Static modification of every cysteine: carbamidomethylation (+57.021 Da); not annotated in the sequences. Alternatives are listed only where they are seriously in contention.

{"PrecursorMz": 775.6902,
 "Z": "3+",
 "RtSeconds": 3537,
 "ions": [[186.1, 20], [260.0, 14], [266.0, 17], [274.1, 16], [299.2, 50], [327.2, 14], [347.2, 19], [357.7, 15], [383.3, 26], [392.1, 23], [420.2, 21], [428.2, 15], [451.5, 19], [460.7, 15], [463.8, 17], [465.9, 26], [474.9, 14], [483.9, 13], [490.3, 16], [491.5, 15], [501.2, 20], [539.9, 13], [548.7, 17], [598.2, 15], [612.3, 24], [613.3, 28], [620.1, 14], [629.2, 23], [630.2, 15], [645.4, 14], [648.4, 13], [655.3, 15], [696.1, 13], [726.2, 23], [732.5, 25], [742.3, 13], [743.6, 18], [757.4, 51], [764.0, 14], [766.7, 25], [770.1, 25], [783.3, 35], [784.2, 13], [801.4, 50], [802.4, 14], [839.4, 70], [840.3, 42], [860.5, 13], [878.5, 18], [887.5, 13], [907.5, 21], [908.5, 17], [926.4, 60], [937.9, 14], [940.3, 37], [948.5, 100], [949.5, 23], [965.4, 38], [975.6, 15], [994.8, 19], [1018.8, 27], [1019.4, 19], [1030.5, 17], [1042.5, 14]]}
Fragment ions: 357.7 (b7++), 420.2 (y7++), 463.8 (y8++), 474.9 (b9++), 501.2 (y4), 612.3 (y5-NH3), 613.3 (b6), 629.2 (y5), 742.3 (y6), 783.3 (b8-H2O or b15-H2O++), 801.4 (b8), 802.4 (b8 13C), 839.4 (y7), 840.3 (y7 13C), 926.4 (y8), 948.5 (b9), 949.5 (b9 13C), 1042.5 (b19++)
Best candidate: RALASNTSFFSGCSPIQEESH
Match probability: 0.99
PTMs: only the fixed ones; Monoisotopic mass: 2324.0492 Da; Share of listed intensity explained: 39%; From protein: Chromosome-associated kinesin KIF4 (Kif4, P33174); Position in protein: 1211-1231; Species: Mus musculus; Measured neutral mass: 2324.049 Da

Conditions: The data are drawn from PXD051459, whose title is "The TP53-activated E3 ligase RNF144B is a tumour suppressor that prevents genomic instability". Taxonomy: Mus musculus. The study asks which proteins the TP53 target E3 ubiquitin ligase RNF144B controls during suppression of transformation. Oncogene-expressing (E1A and HRas G12V) mouse embryonic fibroblasts carrying a control shRNA against Renilla luciferase or an shRNA against Rnf144b were compared by label-free steady-state proteomics in three biological replicates each. Conditions of this sample: material: oncogene-expressing (E1A, HRas G12V) mouse embryonic fibroblasts; genotype: Rnf144b knockdown (shRNA); medium: DMEM with 10% FBS. The proteins underwent trypsin digestion. Fragmentation by HCD; spectra measured on Orbitrap Eclipse. Fragment masses are of low resolution, good to about 0.5 m/z.